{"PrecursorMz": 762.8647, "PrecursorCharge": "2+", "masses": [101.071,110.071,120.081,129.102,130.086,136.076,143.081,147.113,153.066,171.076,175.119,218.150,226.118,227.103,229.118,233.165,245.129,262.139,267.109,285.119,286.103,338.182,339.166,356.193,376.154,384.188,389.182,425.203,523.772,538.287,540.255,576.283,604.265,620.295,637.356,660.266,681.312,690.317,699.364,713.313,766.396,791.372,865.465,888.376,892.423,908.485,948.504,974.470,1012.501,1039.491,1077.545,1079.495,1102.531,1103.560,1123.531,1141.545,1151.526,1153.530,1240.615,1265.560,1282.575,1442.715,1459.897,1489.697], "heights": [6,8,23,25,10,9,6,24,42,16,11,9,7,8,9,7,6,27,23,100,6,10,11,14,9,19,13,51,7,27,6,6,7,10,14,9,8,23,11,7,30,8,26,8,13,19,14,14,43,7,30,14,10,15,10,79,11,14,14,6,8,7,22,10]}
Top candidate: [+42.0106]-AGNVEM[+15.9949]VEVIYDK
Match confidence: 0.85
Elemental formula: C66H105N15O24S; Calculated monoisotopic mass: 1523.7178 Da; Share of listed intensity explained: 64%; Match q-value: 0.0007; Order taken from the database: A1-G2
Assigned peaks:
* 147.11 = y_1 +K
* 262.14 = y_2 +D
* 425.20 = y_3 +Y
* 538.29 = y_4 +I
* 637.36 = y_5 +V
* 766.40 = y_6 +E
* 865.47 = y_7 +V
* 1012.50 = y_8 +M[+15.9949]
* 1141.55 = y_9 +E
* 1240.62 = y_10 +V
* 171.08 = b_2 +[+42.0106]-AG
* 285.12 = b_3 +N
* 384.19 = b_4 +V
* 660.27 = b_6 +EM[+15.9949]
* 888.38 = b_8 +VE
* 129.10 = y_1-H2O
* 130.09 = y_1-NH3
* 948.50 = y_8-CH4SO
* 1077.55 = y_9-CH4SO
* 1123.53 = y_9-H2O
* 153.07 = b_2-H2O
* 267.11 = b_3-H2O
* 143.08 = a_2
* 356.19 = a_4
* 229.12 = int. VE
* 376.15 = int. VEM[+15.9949]
* 136.08 = Imm-Y

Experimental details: Taxon: Nicotiana benthamiana. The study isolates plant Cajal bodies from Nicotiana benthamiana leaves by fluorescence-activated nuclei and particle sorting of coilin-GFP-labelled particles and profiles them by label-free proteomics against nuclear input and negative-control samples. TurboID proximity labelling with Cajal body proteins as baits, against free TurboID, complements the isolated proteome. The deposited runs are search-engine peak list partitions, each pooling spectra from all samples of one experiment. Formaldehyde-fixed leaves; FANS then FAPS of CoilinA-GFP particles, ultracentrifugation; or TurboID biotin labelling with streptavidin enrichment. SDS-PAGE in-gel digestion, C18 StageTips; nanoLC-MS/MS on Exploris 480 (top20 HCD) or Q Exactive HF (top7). Experimental condition: material: leaf nuclear fractions and isolated Cajal bodies; extract: fluorescence-activated sorted nuclei and particles, crosslink reversed; method: label-free, Orbitrap Exploris 480, top20 HCD; pooled peak list. Proteins were digested with trypsin. Multiply charged fragments may be listed at their singly charged m/z, since the data were charge-deconvoluted.